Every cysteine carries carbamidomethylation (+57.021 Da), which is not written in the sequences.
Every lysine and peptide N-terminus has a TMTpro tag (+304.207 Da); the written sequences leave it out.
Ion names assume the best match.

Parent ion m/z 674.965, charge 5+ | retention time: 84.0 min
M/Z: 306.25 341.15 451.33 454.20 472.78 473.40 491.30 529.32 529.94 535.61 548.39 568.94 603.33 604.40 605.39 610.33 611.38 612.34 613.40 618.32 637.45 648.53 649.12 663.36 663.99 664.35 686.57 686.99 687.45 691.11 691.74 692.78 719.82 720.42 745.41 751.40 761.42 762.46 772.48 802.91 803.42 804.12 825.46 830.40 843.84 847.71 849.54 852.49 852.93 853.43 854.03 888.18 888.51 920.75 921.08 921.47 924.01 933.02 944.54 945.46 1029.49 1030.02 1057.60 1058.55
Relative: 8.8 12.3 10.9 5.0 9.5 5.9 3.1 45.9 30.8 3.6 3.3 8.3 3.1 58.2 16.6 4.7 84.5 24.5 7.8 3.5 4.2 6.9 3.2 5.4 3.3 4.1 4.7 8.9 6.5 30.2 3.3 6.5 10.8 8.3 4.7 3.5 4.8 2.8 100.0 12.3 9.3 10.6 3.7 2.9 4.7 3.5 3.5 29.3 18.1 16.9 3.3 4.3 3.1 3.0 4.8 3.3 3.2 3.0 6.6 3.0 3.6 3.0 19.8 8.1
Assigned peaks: y1 (451.33) | y2 (611.38) | y2^2 (306.25) | y4 (825.46) | y6^2 (686.99) | y15^3 (772.48) | b2 (491.30) | b3 (604.40) | b5 (830.40) | b6 (944.54) | b6^2 (472.78) | b7^2 (529.32) | b7 or b17^2 (1057.60) | b3 13C (605.39) | y2 13C (612.34) | b6 13C (945.46)
Peptide matches:
1) DAIPENLPPLTADFAEDKDVCK	confident
Matched intensity: 54%
Organism: Bos taurus
Order not shown by the fragments: D1-A2, P4-E5, P8-E16, D17-K18, D19-V20

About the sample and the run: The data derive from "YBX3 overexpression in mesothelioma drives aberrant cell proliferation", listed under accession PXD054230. This sample is of Homo sapiens origin. Digested with trypsin. Fragmentation was carried out by CID, with Orbitrap Fusion Lumos as the instrument. Fragment masses are of low resolution, good to about 0.5 m/z.